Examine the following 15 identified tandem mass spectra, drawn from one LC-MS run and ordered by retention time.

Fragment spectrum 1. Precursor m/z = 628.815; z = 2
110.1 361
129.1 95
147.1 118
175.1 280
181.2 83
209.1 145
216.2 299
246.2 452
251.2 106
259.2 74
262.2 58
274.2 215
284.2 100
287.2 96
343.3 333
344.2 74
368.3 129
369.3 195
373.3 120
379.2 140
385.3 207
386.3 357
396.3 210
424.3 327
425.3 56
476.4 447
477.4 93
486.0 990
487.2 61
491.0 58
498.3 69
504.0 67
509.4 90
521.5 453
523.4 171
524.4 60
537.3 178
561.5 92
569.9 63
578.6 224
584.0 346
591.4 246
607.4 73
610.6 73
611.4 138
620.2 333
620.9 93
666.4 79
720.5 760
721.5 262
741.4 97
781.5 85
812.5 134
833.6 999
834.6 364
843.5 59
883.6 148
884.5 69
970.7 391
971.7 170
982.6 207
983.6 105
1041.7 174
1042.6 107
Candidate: TNAHLEDTVTR
Match probability: 0.99
Calculated mass: 1255.6157 Da
Bonds covered: 8 of 10
Peak labels: H immonium = 110.1; y1 = 175.1; b2 = 216.2; b3 = 287.2; a4 = 396.3; b4 = 424.3; b4 iso1 = 425.3; y4 = 476.4; y4 iso1 = 477.4; y8^2+ = 486.0; a5 = 509.4; y9^2+ = 521.5; b5 = 537.3; y10^2+ = 578.6; y5 = 591.4; parent-H2O^2+ = 620.2; b6 = 666.4; y6 = 720.5; y6 iso1 = 721.5; b7 = 781.5; y7 = 833.6; y7 iso1 = 834.6; y8 = 970.7; y8 iso1 = 971.7; y9 = 1041.7; y9 iso1 = 1042.6

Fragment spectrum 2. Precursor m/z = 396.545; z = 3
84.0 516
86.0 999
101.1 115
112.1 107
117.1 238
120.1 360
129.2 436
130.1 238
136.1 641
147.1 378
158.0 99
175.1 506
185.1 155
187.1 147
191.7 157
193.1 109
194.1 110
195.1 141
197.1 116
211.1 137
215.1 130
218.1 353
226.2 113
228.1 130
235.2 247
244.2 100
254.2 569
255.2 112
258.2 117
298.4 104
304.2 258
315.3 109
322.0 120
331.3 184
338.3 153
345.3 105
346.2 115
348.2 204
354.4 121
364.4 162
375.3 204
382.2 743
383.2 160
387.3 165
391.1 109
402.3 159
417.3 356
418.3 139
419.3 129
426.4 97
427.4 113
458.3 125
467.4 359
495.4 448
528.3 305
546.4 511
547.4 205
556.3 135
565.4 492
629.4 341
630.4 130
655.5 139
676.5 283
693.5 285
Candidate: RPQIM(ox)ELER
Match probability: 0.99
Calculated mass: 1186.6128 Da
Bonds covered: 7 of 8
Peak labels: L/I immonium = 86.0; a1 = 129.2; y1 = 175.1; b3^2+ = 191.7; a2 = 226.2; b2 = 254.2; y2 = 304.2; b5^2+ = 322.0; b3 = 382.2; b3 iso1 = 383.2; y3 = 417.3; y3 iso1 = 418.3; b4 = 495.4; y4 = 546.4; y4 iso1 = 547.4; y5 = 693.5

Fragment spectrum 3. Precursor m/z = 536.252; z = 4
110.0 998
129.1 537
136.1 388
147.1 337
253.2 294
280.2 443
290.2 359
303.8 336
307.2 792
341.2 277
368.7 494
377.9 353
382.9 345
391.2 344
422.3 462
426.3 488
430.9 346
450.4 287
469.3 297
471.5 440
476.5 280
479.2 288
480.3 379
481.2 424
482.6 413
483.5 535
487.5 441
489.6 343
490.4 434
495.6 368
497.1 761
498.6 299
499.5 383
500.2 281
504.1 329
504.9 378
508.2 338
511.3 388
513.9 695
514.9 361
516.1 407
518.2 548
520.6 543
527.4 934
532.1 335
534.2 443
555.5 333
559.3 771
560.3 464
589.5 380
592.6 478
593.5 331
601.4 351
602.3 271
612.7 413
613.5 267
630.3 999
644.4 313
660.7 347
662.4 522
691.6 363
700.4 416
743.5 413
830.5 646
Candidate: TGHAM(ox)LHSLYGQSLAHDC(cam)K
Match probability: 0.99
Calculated mass: 2140.9782 Da
Bonds covered: 9 of 18
Peak labels: H immonium = 110.0; Y immonium = 136.1; y1 = 147.1; y2 = 307.2; b7^2+ = 382.9; y3 = 422.3; y9^2+ = 508.2; parent-H2O^4+ = 532.1; y4 = 559.3; y5 = 630.3; b13^2+ = 700.4; y6 = 743.5; y7 = 830.5

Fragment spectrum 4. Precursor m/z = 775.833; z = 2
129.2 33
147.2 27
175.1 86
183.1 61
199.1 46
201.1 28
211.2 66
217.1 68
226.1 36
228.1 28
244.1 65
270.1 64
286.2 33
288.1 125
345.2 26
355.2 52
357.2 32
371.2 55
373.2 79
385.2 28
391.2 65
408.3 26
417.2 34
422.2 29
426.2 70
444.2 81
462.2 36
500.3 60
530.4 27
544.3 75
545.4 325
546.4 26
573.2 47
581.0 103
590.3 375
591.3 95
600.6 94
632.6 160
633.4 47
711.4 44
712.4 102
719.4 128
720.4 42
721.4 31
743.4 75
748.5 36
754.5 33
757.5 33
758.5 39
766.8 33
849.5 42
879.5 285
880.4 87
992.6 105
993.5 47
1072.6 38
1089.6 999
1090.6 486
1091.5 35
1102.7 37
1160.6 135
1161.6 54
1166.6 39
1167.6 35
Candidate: SSSEAPLC(cam)EPASC(cam)R
Match probability: 0.99
Calculated mass: 1549.6501 Da
Bonds covered: 7 of 13
Peak labels: a2 = 147.2; b2 or y1 = 175.1; b3-H2O = 244.1; b4-H2O = 373.2; b4 = 391.2; y3 = 422.2; b5-H2O = 444.2; b5 = 462.2; y9^2+ = 545.4; y5-NH3 = 573.2; y10^2+ = 581.0; y5 = 590.3; y5 iso1 = 591.3; y6 = 719.4; y6 iso1 = 720.4; y7 = 879.5; y7 iso1 = 880.4; y8 = 992.6; y8 iso1 = 993.5; y9-NH3 = 1072.6; y9 = 1089.6; y9 iso1 = 1090.6; y10 = 1160.6; y10 iso1 = 1161.6

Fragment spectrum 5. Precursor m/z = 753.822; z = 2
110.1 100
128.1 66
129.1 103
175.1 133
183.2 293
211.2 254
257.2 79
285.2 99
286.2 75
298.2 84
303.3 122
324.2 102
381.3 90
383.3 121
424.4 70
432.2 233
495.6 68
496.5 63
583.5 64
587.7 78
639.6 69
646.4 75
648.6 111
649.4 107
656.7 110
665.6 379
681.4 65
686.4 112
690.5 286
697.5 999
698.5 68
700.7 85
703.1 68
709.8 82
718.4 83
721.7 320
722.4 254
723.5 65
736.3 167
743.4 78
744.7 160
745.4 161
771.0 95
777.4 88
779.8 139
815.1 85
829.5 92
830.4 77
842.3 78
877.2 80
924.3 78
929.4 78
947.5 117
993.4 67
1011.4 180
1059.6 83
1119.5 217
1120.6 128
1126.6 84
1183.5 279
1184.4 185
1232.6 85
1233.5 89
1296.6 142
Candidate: LPLGDSM(ox)DDDEGAR
Match probability: 0.99
Calculated mass: 1505.6304 Da
Bonds covered: 10 of 13
Peak labels: y1 = 175.1; a2 = 183.2; b2 = 211.2; y3-H2O = 285.2; y3 = 303.3; b3 = 324.2; b4 = 381.3; y4 = 432.2; y13^2+ = 697.5; parent-H2O^2+ = 744.7; y7 = 777.4; y8 = 924.3; y9-H2O = 993.4; y9 = 1011.4; y10 = 1126.6; y11 = 1183.5; y11 iso1 = 1184.4; a12 = 1233.5; y12 = 1296.6

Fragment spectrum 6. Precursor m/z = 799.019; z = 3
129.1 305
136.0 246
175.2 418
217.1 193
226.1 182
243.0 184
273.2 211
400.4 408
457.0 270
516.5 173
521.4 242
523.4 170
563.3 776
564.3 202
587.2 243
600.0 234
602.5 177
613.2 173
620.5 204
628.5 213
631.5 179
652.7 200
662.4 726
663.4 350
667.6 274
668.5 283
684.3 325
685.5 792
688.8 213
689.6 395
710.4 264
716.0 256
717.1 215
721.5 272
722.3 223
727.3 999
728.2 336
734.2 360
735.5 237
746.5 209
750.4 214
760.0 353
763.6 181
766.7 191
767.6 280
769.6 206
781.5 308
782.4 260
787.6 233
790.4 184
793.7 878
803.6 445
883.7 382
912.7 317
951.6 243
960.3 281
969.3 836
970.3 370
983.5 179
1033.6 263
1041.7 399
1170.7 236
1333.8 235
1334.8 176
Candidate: TDNKGNC(cam)SGQYEELHVC(cam)IDR
Match probability: 0.99
Calculated mass: 2394.0329 Da
Bonds covered: 13 of 19
Peak labels: Y immonium = 136.0; y1 = 175.2; b2 = 217.1; y2-NH3 = 273.2; y6^2+ = 400.4; y7^2+ = 457.0; y8^2+ = 521.4; y4 = 563.3; y4 iso1 = 564.3; y5 = 662.4; y5 iso1 = 663.4; y10^2+ = 667.6; y18^3+ = 727.3; y12^2+ = 760.0; y6-H2O = 781.5; b7 = 790.4; y13^2+ = 803.6; y14^2+ = 883.7; y7 = 912.7; y16^2+ = 969.3; y8 = 1041.7; y9 = 1170.7; y10 = 1333.8; y10 iso1 = 1334.8

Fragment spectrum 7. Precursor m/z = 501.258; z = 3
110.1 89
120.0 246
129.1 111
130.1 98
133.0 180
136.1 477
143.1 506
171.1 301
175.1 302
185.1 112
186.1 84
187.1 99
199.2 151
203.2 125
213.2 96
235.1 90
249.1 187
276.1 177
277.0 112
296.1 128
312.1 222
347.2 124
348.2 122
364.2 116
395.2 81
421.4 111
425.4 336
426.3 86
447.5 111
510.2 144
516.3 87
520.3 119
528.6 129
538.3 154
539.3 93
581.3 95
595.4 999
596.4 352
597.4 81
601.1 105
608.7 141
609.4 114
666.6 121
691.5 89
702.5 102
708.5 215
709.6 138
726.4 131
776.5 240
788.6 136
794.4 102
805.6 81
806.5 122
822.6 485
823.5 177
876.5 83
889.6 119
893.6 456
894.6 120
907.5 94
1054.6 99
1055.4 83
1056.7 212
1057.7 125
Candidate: VADC(cam)YANIGLLHR
Match probability: 0.99
Calculated mass: 1500.7507 Da
Bonds covered: 10 of 12
Peak labels: H immonium = 110.1; Y immonium = 136.1; a2 = 143.1; b2 = 171.1; y1 = 175.1; y3^2+ = 213.2; y2 = 312.1; y3 = 425.4; y3 iso1 = 426.3; y8^2+ = 447.5; y4 = 538.3; a5 = 581.3; y5 = 595.4; y5 iso1 = 596.4; y11^2+ = 666.6; y6-NH3 = 691.5; y6 = 708.5; b7 = 794.4; y7-NH3 = 805.6; y7 = 822.6; y7 iso1 = 823.5; y8 = 893.6; y8 iso1 = 894.6; b8 = 907.5; y9 = 1056.7; y9 iso1 = 1057.7

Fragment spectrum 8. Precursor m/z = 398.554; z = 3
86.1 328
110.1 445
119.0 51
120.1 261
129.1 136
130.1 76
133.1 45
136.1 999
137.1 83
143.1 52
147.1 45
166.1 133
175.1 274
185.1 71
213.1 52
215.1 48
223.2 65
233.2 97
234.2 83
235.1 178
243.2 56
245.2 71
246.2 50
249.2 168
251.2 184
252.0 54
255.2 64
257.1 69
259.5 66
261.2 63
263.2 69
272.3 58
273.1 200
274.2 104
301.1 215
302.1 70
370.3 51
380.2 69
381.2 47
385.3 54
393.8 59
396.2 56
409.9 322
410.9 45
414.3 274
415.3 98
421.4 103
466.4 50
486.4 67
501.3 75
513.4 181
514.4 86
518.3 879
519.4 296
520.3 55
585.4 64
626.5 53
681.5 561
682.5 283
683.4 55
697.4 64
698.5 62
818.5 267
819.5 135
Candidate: VYIHYPFVR
Match probability: 0.99
Calculated mass: 1192.6393 Da
Bonds covered: 6 of 8
Peak labels: L/I immonium = 86.1; H immonium = 110.1; F immonium = 120.1; Y immonium = 136.1; y1 = 175.1; a2 = 235.1; b2-H2O = 245.2; b2 = 263.2; y6^2+ = 409.9; y3 = 421.4; y7^2+ = 466.4; b4 = 513.4; y4 = 518.3; y4 iso1 = 519.4; y5 = 681.5; y5 iso1 = 682.5; y6 = 818.5; y6 iso1 = 819.5

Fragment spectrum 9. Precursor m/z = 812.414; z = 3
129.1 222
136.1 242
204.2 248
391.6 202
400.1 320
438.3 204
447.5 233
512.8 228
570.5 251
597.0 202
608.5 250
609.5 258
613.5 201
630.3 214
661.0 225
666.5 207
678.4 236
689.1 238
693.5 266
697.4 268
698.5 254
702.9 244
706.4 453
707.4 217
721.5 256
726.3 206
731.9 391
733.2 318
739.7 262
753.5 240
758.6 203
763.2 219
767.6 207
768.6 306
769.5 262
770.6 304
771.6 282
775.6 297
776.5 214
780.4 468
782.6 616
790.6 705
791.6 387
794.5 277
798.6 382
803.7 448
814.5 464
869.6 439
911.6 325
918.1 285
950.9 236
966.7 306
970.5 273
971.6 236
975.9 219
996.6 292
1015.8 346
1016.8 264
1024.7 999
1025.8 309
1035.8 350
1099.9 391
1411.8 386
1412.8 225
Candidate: NSRPGGAGTILPTNETSPDNPLAR
Match probability: 0.90
Calculated mass: 2434.2201 Da
Bonds covered: 9 of 23
Peak labels: b9^2+ = 400.1; b4-NH3 or y4-H2O = 438.3; y5 = 570.5; b8 = 697.4; y13^2+ = 706.4; y14^2+ = 763.2; y7 = 782.6; b9 = 798.6; y8 = 869.6; b10 = 911.6; y9 = 970.5; b11 = 1024.7; b11 iso1 = 1025.8; y10 = 1099.9; y13 = 1411.8; y13 iso1 = 1412.8

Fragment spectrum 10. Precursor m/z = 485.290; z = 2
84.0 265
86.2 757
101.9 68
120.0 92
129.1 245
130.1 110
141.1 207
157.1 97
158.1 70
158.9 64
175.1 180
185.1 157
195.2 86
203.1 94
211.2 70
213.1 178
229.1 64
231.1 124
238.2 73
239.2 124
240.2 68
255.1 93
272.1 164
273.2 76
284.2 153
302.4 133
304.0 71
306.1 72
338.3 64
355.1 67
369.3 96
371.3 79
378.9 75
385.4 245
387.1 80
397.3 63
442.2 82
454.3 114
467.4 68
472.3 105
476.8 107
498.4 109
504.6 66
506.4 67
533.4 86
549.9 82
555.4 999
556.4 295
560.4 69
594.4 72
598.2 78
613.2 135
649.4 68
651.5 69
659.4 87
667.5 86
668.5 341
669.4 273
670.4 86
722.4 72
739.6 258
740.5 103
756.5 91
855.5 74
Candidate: ETALGLLPR
Match probability: 0.99
Calculated mass: 968.5655 Da
Bonds covered: 7 of 8
Peak labels: L/I immonium = 86.2; y1-H2O = 157.1; y1 = 175.1; a2 = 203.1; b2-H2O = 213.1; b2 = 231.1; y2-NH3 = 255.1; y2 = 272.1; b3-H2O = 284.2; y3 = 385.4; b4-H2O = 397.3; b5-H2O = 454.3; b5 = 472.3; y4 = 498.4; y5 = 555.4; y5 iso1 = 556.4; y6-NH3 = 651.5; y6 = 668.5; y7 = 739.6; y7 iso1 = 740.5

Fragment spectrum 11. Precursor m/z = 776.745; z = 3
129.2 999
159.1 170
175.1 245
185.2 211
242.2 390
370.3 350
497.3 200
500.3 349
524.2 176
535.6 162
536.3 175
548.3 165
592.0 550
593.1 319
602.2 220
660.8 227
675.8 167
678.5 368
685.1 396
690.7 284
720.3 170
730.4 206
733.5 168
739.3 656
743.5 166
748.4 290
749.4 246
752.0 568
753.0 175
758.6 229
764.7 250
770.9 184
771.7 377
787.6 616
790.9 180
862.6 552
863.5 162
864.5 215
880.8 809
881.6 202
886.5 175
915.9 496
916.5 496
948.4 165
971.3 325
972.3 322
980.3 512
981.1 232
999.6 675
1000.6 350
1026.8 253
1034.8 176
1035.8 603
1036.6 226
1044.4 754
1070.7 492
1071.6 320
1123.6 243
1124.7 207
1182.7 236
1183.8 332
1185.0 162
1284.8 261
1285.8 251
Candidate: LKQQAWAFATLAHNSLNSATR
Match probability: 0.99
Calculated mass: 2327.2135 Da
Bonds covered: 17 of 20
Peak labels: W immonium = 159.1; y1 = 175.1; b2 = 242.2; b3 = 370.3; y9^2+ = 500.3; y5 = 548.3; y13^2+ = 678.5; y7-H2O = 730.4; y20^3+ = 739.3; y7 = 748.4; y14^2+ = 752.0; parent-H2O^3+ = 770.9; y15^2+ = 787.6; b14^2+ = 790.9; y8 = 862.6; y8 iso1 = 863.5; y16^2+ = 880.8; y17^2+ = 915.9; b17^2+ = 948.4; y18^2+ = 980.3; y9 = 999.6; y9 iso1 = 1000.6; y19^2+ = 1044.4; y10 = 1070.7; y10 iso1 = 1071.6; y11 = 1183.8; y11 iso1 = 1185.0; y12 = 1284.8; y12 iso1 = 1285.8

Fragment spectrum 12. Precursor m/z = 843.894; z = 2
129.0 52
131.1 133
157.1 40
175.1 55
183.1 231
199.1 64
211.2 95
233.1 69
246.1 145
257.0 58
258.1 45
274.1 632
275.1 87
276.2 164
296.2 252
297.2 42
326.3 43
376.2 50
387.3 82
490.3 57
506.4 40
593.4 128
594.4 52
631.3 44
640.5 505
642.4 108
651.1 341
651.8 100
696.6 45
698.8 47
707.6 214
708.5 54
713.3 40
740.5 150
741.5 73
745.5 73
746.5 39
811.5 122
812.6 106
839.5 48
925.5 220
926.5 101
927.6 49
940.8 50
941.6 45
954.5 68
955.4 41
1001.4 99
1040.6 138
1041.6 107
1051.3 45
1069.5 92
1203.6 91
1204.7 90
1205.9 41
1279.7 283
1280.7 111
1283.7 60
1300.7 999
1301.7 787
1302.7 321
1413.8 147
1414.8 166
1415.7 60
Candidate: LC(cam)LPYDNAFSTETR
Match probability: 0.99
Calculated mass: 1685.7719 Da
Bonds covered: 11 of 13
Peak labels: y1 = 175.1; a2 = 246.1; b2 = 274.1; y2 = 276.2; b3 = 387.3; y4 = 506.4; y5 = 593.4; y5 iso1 = 594.4; y11^2+ = 651.1; y12^2+ = 707.6; y6 = 740.5; y6 iso1 = 741.5; y7 = 811.5; y8 = 925.5; y8 iso1 = 926.5; y9 = 1040.6; y9 iso1 = 1041.6; y10 = 1203.6; y11-NH3 = 1283.7; y11 = 1300.7; y11 iso1 = 1301.7; y12 = 1413.8

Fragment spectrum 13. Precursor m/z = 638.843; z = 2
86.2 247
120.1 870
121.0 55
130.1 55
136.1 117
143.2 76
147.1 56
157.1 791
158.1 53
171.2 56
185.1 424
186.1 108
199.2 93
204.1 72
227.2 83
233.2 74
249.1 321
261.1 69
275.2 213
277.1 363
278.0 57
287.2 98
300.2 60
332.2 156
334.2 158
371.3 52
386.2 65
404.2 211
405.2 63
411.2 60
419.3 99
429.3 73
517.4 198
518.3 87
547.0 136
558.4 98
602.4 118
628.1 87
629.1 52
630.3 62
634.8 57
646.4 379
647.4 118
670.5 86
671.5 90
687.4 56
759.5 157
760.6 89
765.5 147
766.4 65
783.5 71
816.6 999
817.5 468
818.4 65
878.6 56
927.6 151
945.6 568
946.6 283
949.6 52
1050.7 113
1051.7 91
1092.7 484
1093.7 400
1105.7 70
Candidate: ALFEGIEIEAGK
Match probability: 0.99
Calculated mass: 1275.6711 Da
Bonds covered: 10 of 11
Peak labels: L/I immonium = 86.2; F immonium = 120.1; y1-NH3 = 130.1; y1 = 147.1; a2 = 157.1; b2 = 185.1; y2 = 204.1; y3 = 275.2; b3 = 332.2; y7-H2O^2+ = 371.3; y4-H2O = 386.2; y4 = 404.2; y4 iso1 = 405.2; y5 = 517.4; b5 = 518.3; y10^2+ = 547.0; y6 = 646.4; y6 iso1 = 647.4; y7 = 759.5; y7 iso1 = 760.6; y8 = 816.6; y8 iso1 = 817.5; y9-H2O = 927.6; y9 = 945.6; y9 iso1 = 946.6; y10 = 1092.7; y10 iso1 = 1093.7

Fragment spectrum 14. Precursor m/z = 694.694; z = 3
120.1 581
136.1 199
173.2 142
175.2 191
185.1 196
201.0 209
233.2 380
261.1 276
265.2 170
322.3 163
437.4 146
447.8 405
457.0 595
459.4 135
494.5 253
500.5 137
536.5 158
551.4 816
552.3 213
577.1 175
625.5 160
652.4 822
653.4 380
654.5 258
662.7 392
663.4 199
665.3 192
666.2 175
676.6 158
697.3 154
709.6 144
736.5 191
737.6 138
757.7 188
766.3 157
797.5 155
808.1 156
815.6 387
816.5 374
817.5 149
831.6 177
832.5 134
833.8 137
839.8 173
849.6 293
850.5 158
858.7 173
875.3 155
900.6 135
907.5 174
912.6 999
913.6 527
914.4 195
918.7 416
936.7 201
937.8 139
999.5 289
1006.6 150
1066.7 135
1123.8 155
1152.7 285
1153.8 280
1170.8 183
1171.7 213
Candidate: EALTLHALSFSPYTGGVYR
Match probability: 0.99
Calculated mass: 2081.0582 Da
Bonds covered: 12 of 18
Peak labels: F immonium = 120.1; Y immonium = 136.1; a2 = 173.2; y1 = 175.2; y3 = 437.4; y8^2+ = 457.0; y4 = 494.5; y9^2+ or a5 = 500.5; y5 = 551.4; y5 iso1 = 552.3; b11-H2O^2+ = 577.1; b12-H2O^2+ = 625.5; y6 = 652.4; y6 iso1 = 653.4; y13^2+ = 709.6; b7 = 736.5; b14-H2O^2+ = 757.7; y7-H2O = 797.5; y7 = 815.6; b8-H2O = 831.6; b8 = 849.6; b8 iso1 = 850.5; y8 = 912.6; y8 iso1 = 913.6; b9-H2O = 918.7; b9 = 936.7; b9 iso1 = 937.8; y9 = 999.5; b11-H2O = 1152.7; b11 = 1170.8

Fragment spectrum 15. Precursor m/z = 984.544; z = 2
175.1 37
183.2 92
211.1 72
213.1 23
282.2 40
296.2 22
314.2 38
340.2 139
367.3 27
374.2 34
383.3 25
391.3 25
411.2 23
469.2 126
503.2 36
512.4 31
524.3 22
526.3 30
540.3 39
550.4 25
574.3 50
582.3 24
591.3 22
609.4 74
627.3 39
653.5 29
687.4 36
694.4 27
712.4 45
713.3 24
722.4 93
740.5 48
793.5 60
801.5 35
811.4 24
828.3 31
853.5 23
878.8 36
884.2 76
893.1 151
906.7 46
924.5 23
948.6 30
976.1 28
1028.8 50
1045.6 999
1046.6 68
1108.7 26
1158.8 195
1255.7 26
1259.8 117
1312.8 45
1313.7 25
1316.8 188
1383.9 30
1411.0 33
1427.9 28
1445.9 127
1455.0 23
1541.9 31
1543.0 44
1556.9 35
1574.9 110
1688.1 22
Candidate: VLTLSAAGFSDKLDYVLR
Match probability: 0.90
Calculated mass: 1967.0728 Da
Bonds covered: 10 of 17
Peak labels: y1 = 175.1; b2 = 213.1; b3-H2O = 296.2; b3 = 314.2; y4 = 550.4; y7 = 906.7; b11-NH3 = 1045.6; b11-NH3 iso1 = 1046.6; y9 = 1108.7; y10 = 1255.7; y11 = 1312.8; y11 iso1 = 1313.7; y12 = 1383.9; y14 = 1541.9

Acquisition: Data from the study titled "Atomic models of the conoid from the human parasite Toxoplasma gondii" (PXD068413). The biological source of the sample is Toxoplasma gondii. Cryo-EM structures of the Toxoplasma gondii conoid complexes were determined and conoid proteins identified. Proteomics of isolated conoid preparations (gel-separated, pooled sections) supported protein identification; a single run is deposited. Proteins were subjected to digestion with trypsin. Data were collected on Orbitrap Eclipse. Low-resolution MS/MS; allow 0.5 m/z on fragment masses.